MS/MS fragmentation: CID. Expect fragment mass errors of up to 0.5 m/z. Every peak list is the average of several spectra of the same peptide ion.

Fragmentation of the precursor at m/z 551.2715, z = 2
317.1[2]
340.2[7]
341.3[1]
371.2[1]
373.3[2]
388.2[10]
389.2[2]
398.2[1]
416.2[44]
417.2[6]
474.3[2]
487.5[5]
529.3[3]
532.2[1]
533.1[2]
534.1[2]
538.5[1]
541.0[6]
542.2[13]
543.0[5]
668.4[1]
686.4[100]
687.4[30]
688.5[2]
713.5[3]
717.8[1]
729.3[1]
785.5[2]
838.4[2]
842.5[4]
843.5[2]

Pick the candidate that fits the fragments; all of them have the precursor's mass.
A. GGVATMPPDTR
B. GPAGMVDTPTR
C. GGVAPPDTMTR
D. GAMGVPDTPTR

Answer: D
Matched b and y ions by option: 0 for A, 4 for B, 0 for C and 9 for D.

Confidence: 99%
What each peak is: y_3 373.3 | a_5 388.2 | b_5 416.2 | b_5 iso1 417.2 | y_4 474.3 | y_9++ 487.5 | precursor-H2O++ 542.2 | y_6 686.4 | y_6 iso1 687.4 | y_8 842.5 | y_8 iso1 843.5